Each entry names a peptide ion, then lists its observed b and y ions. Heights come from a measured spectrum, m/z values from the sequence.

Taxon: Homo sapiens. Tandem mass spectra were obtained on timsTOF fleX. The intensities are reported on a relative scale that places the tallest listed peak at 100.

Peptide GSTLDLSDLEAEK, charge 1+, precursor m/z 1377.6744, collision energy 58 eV
902.447 66 b9+
904.462 16 y8+
1019.489 100 y9+
1031.489 62 b10+
1102.526 37 b11+

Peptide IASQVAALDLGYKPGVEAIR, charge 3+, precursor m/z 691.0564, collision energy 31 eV
751.422 7 y14++
786.941 35 y15++
836.475 25 y16++
869.473 21 b9+
869.520 9 y8+
892.483 26 b18++
900.504 33 y17++
944.020 69 y18++
979.539 100 y19++
982.557 8 b10+
1032.584 34 y9+
1039.578 10 b11+
1089.605 35 y10+

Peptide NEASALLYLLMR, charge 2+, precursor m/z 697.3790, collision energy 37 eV
419.243 9 y3+
699.367 11 b7+
808.475 35 y6+
862.430 17 b8+
921.559 3 y7+
992.596 100 y8+
1079.628 74 y9+
1088.599 15 b10+
1150.665 32 y10+